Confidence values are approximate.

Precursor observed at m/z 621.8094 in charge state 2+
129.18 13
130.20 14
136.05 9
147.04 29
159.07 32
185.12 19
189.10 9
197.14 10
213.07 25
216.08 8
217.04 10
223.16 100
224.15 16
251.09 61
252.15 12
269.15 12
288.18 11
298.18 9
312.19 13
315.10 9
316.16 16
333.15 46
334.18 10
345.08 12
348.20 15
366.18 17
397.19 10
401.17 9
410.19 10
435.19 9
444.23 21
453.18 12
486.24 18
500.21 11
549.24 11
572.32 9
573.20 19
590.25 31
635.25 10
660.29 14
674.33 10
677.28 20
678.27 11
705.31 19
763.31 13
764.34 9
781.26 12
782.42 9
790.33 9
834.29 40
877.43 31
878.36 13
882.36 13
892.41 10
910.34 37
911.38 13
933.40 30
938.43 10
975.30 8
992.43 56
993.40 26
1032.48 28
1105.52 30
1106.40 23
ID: HLN(deam)SISQEWK
Match probability: 99%
Calculated mass: 1241.6041 Da | Mass error: +0.2 ppm | Intensity explained: 63% | Bond coverage: 9 of 9 | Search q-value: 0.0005 | Source protein: Phosphate-binding protein (Tery_3534, Q10YQ2)
What each peak is: 147.04 y1; 159.07 Imm-W; 223.16 a2; 251.09 b2; 315.10 y2-18; 316.16 y2-17; 333.15 y2; 348.20 b3-18; 366.18 b3; 435.19 b4-18; 444.23 y3-18; 453.18 b4; 549.24 b5-17; 573.20 y4-17; 590.25 y4; 635.25 b6-18; 660.29 y5-17; 677.28 y5; 678.27 y5 iso1; 763.31 b7-18; 781.26 b7; 790.33 y6; 877.43 y7; 878.36 y7 iso1; 882.36 a8; 892.41 b8-18; 910.34 b8; 911.38 b8 iso1; 992.43 y8; 993.40 y8 iso1; 1105.52 y9; 1106.40 y9 iso1

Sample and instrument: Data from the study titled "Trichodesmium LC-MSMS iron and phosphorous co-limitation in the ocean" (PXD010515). Sample organism: Trichodesmium erythraeum IMS101. The proteins underwent trypsin digestion. What were the spectra measured on? Orbitrap Fusion. Expect fragment mass errors of up to 0.5 m/z.